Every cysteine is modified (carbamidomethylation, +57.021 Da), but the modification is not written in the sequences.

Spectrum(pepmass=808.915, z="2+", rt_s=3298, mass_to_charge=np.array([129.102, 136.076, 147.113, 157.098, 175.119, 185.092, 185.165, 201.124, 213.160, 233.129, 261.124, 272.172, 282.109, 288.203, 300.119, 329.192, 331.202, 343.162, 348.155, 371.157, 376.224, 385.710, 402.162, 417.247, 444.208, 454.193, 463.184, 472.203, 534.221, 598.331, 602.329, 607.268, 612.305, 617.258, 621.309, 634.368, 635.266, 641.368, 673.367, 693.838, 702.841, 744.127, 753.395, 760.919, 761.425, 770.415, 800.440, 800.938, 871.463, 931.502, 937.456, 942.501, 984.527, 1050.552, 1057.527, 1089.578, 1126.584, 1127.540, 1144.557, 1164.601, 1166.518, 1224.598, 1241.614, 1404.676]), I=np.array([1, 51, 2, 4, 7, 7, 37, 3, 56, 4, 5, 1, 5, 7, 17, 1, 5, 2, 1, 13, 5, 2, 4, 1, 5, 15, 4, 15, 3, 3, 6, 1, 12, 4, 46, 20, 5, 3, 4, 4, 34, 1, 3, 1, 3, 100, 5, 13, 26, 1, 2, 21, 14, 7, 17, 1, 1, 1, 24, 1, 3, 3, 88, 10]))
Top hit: VLYPSDATPAGQELR, probability 99%
Modified residues: none
Chemical formula: C71H113N19O24
Explained intensity: 82%
Cleavages seen: 12 of 14
Protein: Alpha-1,4 glucan phosphorylase (LMG27198_00300, A0A9W6GQF8)
Location: 271-285
Precursor neutral mass: 1615.815 Da
Peak labels: 770.415 y7, 1241.614 y12, 213.160 b2, 136.076 Imm-Y, 621.309 y12^2+, 185.165 a2, 702.841 y13^2+, 871.463 y8, 1144.557 y11, 942.501 y9, 300.119 internal PSD, 1057.527 y10, 472.203 internal PSDAT, 371.157 internal PSDA, 612.305 y12-H2O^2+, 1404.676 y13, 288.203 y2, 175.119 y1, 185.092 internal PS, 602.329 y5, 282.109 internal PSD-H2O, 376.224 b3, 261.124 internal YP, 463.184 internal YPSD, 693.838 y13-H2O^2+, 233.129 internal YP-CO, 673.367 y6, 157.098 internal PS-CO, 753.395 y7-NH3, 385.710 y7^2+, 417.247 y3, 348.155 internal YPS, 1127.540 y11-NH3

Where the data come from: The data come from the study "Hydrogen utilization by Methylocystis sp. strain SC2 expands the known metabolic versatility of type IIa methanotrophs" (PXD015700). Material from Methylocystis hydrogenophila was analysed. Sample conditions: strain: SC2; material: cells. Protein cleavage by trypsin. Instrument of acquisition: Q Exactive.